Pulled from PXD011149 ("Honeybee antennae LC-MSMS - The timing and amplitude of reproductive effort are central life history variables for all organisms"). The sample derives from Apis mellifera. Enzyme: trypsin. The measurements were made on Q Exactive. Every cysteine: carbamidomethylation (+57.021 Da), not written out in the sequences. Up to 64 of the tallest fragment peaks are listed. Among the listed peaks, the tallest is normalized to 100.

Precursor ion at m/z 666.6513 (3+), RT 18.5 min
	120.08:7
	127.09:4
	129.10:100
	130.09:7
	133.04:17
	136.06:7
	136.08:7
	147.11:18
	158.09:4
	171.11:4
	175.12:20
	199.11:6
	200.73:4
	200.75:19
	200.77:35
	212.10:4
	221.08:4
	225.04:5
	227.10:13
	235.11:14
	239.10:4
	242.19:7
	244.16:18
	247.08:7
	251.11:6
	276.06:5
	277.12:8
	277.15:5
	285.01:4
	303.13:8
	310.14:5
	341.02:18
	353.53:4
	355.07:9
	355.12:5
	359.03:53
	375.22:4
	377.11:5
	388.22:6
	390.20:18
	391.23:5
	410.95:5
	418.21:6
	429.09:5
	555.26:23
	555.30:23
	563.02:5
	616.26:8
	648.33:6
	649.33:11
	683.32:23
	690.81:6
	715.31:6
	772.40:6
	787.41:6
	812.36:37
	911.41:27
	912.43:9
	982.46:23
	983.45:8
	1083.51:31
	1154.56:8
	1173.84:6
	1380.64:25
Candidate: LKSECPEATAVEQHNER (99%)
Modified residues: only the fixed ones | Elemental formula: C81H132N26O31S | Bonds covered: 11 of 16 | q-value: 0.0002 | Organism: Apis mellifera | Order not shown by the fragments: L1-K2, S3-C5, P6-E7, N15-E16
Marked peaks:
	120.08:7 (unknown)
	127.09:4 (unknown)
	129.10:100 (unknown)
	130.09:7 (unknown)
	133.04:17 (imm. C(cam))
	136.06:7 (unknown)
	136.08:7 (unknown)
	147.11:18 (unknown)
	158.09:4 (y1-NH3)
	171.11:4 (unknown)
	175.12:20 (y1)
	199.11:6 (unknown)
	200.73:4 (unknown)
	200.75:19 (unknown)
	200.77:35 (unknown)
	212.10:4 (unknown)
	221.08:4 (unknown)
	225.04:5 (unknown)
	227.10:13 (unknown)
	235.11:14 (unknown)
	239.10:4 (unknown)
	242.19:7 (b2)
	244.16:18 (unknown)
	247.08:7 (unknown)
	251.11:6 (unknown)
	276.06:5 (unknown)
	277.12:8 (unknown)
	277.15:5 (unknown)
	285.01:4 (unknown)
	303.13:8 (unknown)
	310.14:5 (unknown)
	341.02:18 (unknown)
	353.53:4 (unknown)
	355.07:9 (unknown)
	355.12:5 (unknown)
	359.03:53 (unknown)
	375.22:4 (unknown)
	377.11:5 (internal-SEC)
	388.22:6 (unknown)
	390.20:18 (unknown)
	391.23:5 (unknown)
	410.95:5 (unknown)
	418.21:6 (y3)
	429.09:5 (unknown)
	555.26:23 (y4)
	555.30:23 (unknown)
	563.02:5 (unknown)
	616.26:8 (unknown)
	648.33:6 (unknown)
	649.33:11 (unknown)
	683.32:23 (y5)
	690.81:6 (unknown)
	715.31:6 (unknown)
	772.40:6 (unknown)
	787.41:6 (unknown)
	812.36:37 (y6)
	911.41:27 (y7)
	912.43:9 (unknown)
	982.46:23 (y8)
	983.45:8 (unknown)
	1083.51:31 (y9)
	1154.56:8 (y10)
	1173.84:6 (unknown)
	1380.64:25 (y12)